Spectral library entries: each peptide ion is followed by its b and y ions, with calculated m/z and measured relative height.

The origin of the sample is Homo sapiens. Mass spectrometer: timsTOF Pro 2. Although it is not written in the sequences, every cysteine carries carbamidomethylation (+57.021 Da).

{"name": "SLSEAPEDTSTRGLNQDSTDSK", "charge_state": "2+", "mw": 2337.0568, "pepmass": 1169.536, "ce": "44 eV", "msms": {"488.235": [73, "b(5)"], "537.251": [40, "y(5)"], "829.357": [86, "b(8)"], "1118.485": [58, "b(11)"], "1509.714": [100, "y(14)"]}}

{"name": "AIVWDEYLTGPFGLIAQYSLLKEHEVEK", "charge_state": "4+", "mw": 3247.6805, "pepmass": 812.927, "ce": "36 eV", "msms": {"284.197": [91, "b(3)"], "504.266": [42, "y(4)"], "506.277": [56, "y(8)(2+)"], "562.819": [75, "y(9)(2+)"], "606.335": [52, "y(10)(2+)"], "714.346": [60, "b(6)"], "787.415": [56, "y(13)(2+)"], "843.957": [50, "y(14)(2+)"], "877.409": [55, "b(7)"], "898.463": [46, "y(7)"], "900.499": [86, "y(15)(2+)"], "929.009": [73, "y(16)(2+)"], "990.493": [42, "b(8)"], "1002.544": [69, "y(17)(2+)"], "1011.547": [17, "y(8)"], "1051.070": [61, "y(18)(2+)"], "1079.581": [62, "y(19)(2+)"], "1091.541": [33, "b(9)"], "1130.105": [59, "y(20)(2+)"], "1148.562": [40, "b(10)"], "1186.647": [56, "y(21)(2+)"], "1211.663": [94, "y(10)"], "1374.726": [100, "y(11)"]}}

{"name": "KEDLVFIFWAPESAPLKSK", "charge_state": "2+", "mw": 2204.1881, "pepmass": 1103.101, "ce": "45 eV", "msms": {"373.172": [45, "b(3)"], "572.377": [100, "y(5)"], "585.324": [50, "b(5)"], "643.414": [31, "y(6)"], "730.446": [18, "y(7)"], "732.393": [42, "b(6)"], "845.477": [54, "b(7)"], "956.541": [77, "y(9)"], "992.545": [26, "b(8)"], "1027.578": [33, "y(10)"], "1178.625": [48, "b(9)"], "1213.658": [21, "y(11)"], "1249.662": [4, "b(10)"], "1360.726": [19, "y(12)"], "1473.810": [44, "y(13)"]}}

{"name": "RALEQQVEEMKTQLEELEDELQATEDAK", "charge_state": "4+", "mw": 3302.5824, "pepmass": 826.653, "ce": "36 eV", "msms": {"218.150": [28, "y(2)"], "282.137": [37, "y(5)(2+)"], "333.177": [35, "y(3)"], "363.698": [26, "b(6)(2+)"], "381.685": [31, "y(7)(2+)"], "413.233": [42, "b(7)(2+)"], "438.227": [24, "y(8)(2+)"], "462.219": [31, "y(4)"], "470.272": [12, "b(4)"], "477.754": [35, "b(8)(2+)"], "542.275": [25, "b(9)(2+)"], "560.262": [18, "y(10)(2+)"], "563.267": [33, "y(5)"], "598.331": [21, "b(5)"], "607.795": [23, "b(10)(2+)"], "634.304": [86, "y(6)"], "671.843": [23, "b(11)(2+)"], "681.325": [22, "y(12)(2+)"], "722.367": [13, "b(12)(2+)"], "726.389": [52, "b(6)"], "762.363": [37, "y(7)"], "786.396": [24, "b(13)(2+)"], "825.458": [28, "b(7)"], "842.938": [21, "b(14)(2+)"], "875.447": [27, "y(8)"], "907.459": [42, "b(15)(2+)"], "954.500": [21, "b(8)"], "971.981": [100, "b(16)(2+)"], "1004.490": [33, "y(9)"], "1028.523": [23, "b(17)(2+)"], "1083.543": [18, "b(9)"], "1093.044": [28, "b(18)(2+)"], "1119.516": [57, "y(10)"], "1150.557": [33, "b(19)(2+)"], "1214.583": [17, "b(10)"], "1215.079": [42, "b(20)(2+)"], "1240.073": [20, "y(21)(2+)"], "1248.559": [14, "y(11)"], "1271.621": [25, "b(21)(2+)"], "1335.650": [19, "b(22)(2+)"], "1361.643": [16, "y(12)"]}}

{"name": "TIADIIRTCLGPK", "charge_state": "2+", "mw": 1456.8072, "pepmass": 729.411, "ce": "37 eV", "msms": {"215.139": [72, "b(2)"], "244.166": [45, "y(2)"], "286.176": [24, "b(3)"], "301.187": [55, "y(3)"], "401.203": [76, "b(4)"], "414.271": [35, "y(4)"], "514.287": [33, "b(5)"], "574.302": [51, "y(5)"], "627.371": [16, "b(6)"], "675.349": [66, "y(6)"], "783.472": [25, "b(7)"], "831.451": [60, "y(7)"], "884.520": [25, "b(8)"], "944.535": [69, "y(8)"], "1044.551": [18, "b(9)"], "1057.619": [24, "y(9)"], "1157.635": [62, "b(10)"], "1172.646": [37, "y(10)"], "1214.656": [70, "b(11)"], "1243.683": [100, "y(11)"]}}

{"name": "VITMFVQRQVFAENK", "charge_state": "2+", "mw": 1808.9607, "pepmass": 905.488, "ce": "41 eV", "msms": {"261.156": [62, "y(2)"], "314.207": [100, "b(3)"], "390.198": [97, "y(3)"], "445.248": [89, "b(4)"], "461.235": [57, "y(4)"], "592.316": [56, "b(5)"], "608.304": [73, "y(5)"], "975.544": [55, "b(8)"], "1103.603": [42, "b(9)"], "1202.671": [59, "b(10)"], "1218.659": [59, "y(10)"], "1549.820": [58, "b(13)"]}}

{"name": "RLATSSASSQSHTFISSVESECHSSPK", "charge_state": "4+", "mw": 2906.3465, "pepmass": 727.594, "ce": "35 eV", "msms": {"331.198": [53, "y(3)"], "358.163": [31, "y(6)(2+)"], "418.230": [33, "y(4)"], "431.225": [61, "b(9)(2+)"], "466.201": [79, "y(8)(2+)"], "495.254": [92, "b(10)(2+)"], "529.309": [46, "b(5)"], "530.722": [100, "y(9)(2+)"], "555.289": [66, "y(5)"], "623.772": [14, "y(11)(2+)"], "657.823": [61, "b(13)(2+)"], "715.319": [62, "y(6)"], "787.900": [93, "b(15)(2+)"], "844.362": [60, "y(7)"], "861.442": [92, "b(9)"], "924.466": [60, "b(18)(2+)"], "931.394": [74, "y(8)"], "959.934": [70, "y(17)(2+)"], "988.987": [80, "b(19)(2+)"], "989.501": [61, "b(10)"], "1060.436": [37, "y(9)"], "1076.533": [51, "b(11)"], "1177.040": [41, "b(22)(2+)"], "1333.569": [24, "y(12)"]}}

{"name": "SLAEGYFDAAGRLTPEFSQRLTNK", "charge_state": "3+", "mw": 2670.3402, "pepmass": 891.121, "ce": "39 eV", "msms": {"272.160": [14, "b(3)"], "458.225": [53, "b(5)"], "621.288": [5, "b(6)"], "726.859": [65, "b(14)(2+)"], "768.356": [12, "b(7)"], "846.479": [32, "y(7)"], "859.471": [47, "y(15)(2+)"], "883.383": [40, "b(8)"], "894.989": [51, "y(16)(2+)"], "952.503": [66, "y(17)(2+)"], "1026.037": [78, "y(18)(2+)"], "1107.569": [45, "y(19)(2+)"], "1136.079": [100, "y(20)(2+)"], "1200.601": [71, "y(21)(2+)"], "1219.643": [24, "y(10)"], "1236.119": [55, "y(22)(2+)"], "1320.691": [32, "y(11)"]}}

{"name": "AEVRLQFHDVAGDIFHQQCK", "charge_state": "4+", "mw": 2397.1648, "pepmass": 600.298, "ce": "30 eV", "msms": {"201.087": [29, "b(2)"], "350.663": [47, "y(5)(2+)"], "424.198": [42, "y(6)(2+)"], "480.740": [91, "y(7)(2+)"], "491.267": [59, "b(8)(2+)"], "548.780": [100, "b(9)(2+)"], "563.261": [36, "y(4)"], "566.764": [47, "y(9)(2+)"], "569.341": [32, "b(5)"], "598.315": [63, "b(10)(2+)"], "602.282": [62, "y(10)(2+)"], "633.833": [58, "b(11)(2+)"], "651.817": [48, "y(11)(2+)"], "662.344": [46, "b(12)(2+)"], "697.399": [33, "b(6)"], "700.320": [52, "y(5)"], "709.330": [69, "y(12)(2+)"], "719.857": [32, "b(13)(2+)"], "776.399": [73, "b(14)(2+)"], "844.468": [33, "b(7)"], "847.388": [41, "y(6)"], "849.934": [23, "b(15)(2+)"], "960.472": [35, "y(7)"], "981.526": [21, "b(8)"], "1132.520": [27, "y(9)"], "1203.557": [27, "y(10)"], "1438.707": [39, "b(13)"]}}

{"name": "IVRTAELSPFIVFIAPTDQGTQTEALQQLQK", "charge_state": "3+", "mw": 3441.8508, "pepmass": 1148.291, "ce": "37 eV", "msms": {"516.314": [32, "y(4)"], "644.373": [46, "y(5)"], "783.472": [27, "b(7)"], "793.969": [63, "b(14)(2+)"], "828.494": [38, "y(7)"], "829.487": [46, "b(15)(2+)"], "893.453": [63, "y(16)(2+)"], "1058.584": [38, "y(9)"], "1186.643": [20, "y(10)"], "1227.710": [19, "b(11)"], "1287.184": [100, "y(23)(2+)"]}}